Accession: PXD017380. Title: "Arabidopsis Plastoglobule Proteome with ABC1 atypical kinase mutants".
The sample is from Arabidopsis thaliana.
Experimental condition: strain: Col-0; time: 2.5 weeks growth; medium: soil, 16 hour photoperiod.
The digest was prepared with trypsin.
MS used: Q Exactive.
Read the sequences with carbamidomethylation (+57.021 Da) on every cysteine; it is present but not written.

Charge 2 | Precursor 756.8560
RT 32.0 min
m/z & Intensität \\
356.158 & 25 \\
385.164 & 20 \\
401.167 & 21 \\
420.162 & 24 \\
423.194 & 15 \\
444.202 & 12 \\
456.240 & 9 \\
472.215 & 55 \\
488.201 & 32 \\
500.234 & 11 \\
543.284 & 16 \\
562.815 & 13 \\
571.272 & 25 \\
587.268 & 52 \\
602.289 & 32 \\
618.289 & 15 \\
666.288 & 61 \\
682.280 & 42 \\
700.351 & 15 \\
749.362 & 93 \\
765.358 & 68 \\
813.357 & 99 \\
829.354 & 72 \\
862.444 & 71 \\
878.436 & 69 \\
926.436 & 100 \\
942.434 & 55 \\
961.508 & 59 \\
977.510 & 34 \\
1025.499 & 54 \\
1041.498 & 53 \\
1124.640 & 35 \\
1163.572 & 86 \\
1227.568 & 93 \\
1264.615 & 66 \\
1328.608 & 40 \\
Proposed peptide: no reliable match
Observed mass: 1511.697 Da